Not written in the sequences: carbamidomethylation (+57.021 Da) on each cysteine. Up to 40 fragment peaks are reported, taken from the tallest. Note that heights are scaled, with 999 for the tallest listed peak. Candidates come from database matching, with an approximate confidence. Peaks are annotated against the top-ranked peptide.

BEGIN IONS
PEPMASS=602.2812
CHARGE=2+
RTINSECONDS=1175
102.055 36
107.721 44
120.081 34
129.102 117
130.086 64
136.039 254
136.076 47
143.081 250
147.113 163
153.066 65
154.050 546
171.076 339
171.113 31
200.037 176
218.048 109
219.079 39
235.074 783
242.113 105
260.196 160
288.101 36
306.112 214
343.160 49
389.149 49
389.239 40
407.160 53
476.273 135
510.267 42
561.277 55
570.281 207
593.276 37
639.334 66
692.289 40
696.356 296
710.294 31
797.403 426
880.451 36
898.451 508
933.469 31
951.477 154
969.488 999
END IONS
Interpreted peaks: 969.488 is y9; 235.074 is b2; 898.451 is y8; 797.403 is y7; 171.076 is b2-CH4SO; 696.356 is y6; 306.112 is b3; 570.281 is precursor-CH4SO²⁺; 147.113 is y1; 260.196 is y2; 951.477 is y9-H2O; 476.273 is y4; 129.102 is y1-H2O; 242.113 is b3-CH4SO; 639.334 is y5; 130.086 is y1-NH3; 407.160 is b4; 343.160 is b4-CH4SO; 389.149 is b4-H2O; 136.076 is imm Y; 389.239 is y3; 219.079 is int M[Oxidation]A; 593.276 is precursor-H2O²⁺; 288.101 is b3-H2O; 102.055 is imm E
Top hit: SM[Oxidation]ATTGYSELK
Est. probability: 99%
Modified residues: oxidation on M2; Molecular formula: C50H82N12O20S; Matched intensity: 75%; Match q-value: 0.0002; Neutral mass: 1202.548 Da

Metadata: enzyme=trypsin. Instrument: Orbitrap Exploris 480; fragmentation: HCD.